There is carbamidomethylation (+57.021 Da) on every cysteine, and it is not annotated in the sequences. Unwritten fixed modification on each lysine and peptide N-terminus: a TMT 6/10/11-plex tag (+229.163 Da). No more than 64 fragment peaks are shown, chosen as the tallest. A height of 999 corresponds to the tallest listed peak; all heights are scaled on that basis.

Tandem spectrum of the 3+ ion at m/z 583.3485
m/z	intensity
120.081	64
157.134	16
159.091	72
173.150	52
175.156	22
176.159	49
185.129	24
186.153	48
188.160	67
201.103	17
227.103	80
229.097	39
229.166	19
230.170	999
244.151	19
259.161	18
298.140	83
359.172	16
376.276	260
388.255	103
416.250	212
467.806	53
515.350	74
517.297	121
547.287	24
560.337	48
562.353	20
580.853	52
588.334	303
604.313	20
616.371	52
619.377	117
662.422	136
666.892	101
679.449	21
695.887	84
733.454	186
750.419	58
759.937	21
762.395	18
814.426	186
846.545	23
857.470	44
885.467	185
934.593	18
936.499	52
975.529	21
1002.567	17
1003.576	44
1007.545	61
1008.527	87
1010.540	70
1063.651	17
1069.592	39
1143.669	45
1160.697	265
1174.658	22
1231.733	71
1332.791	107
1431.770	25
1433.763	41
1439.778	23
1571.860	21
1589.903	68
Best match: WTAPEAIAFRK
Conf.: very strong, 99%
Monoisotopic mass: 1747.0187 Da
Precursor mass error: +2.9 ppm
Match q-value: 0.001
Observed mass: 1747.024 Da
Residues whose order the peaks leave open: I7-A8, F9-R10
Annotation: 376.276 y1; 679.449 y3; 934.593 y6; 467.806 y6++; 1063.651 y7; 1160.697 y8; 580.853 y8++; 1231.733 y9; 616.371 y9++; 1332.791 y10; 666.892 y10++; 416.250 b1; 517.297 b2; 588.334 b3; 814.426 b5; 885.467 b6; 1069.592 b8; 515.350 y2-NH3; 662.422 y3-NH3; 733.454 y4-NH3; 846.545 y5-NH3; 1143.669 y8-NH3; 388.255 a1; 560.337 a3; 857.470 a6; 157.134 int AI-CO; 185.129 int AI; 227.103 int PE; 298.140 int APE; 120.081 imm F; 159.091 imm W; 230.170 intact tag

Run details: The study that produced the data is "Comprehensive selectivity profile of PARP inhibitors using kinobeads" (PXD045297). Source species: Homo sapiens. The sample: material: lysate mix of HEK293, K-562, HepG2 cells and placenta; method: kinobeads pull-down, TMT labelled. Protein cleavage by trypsin.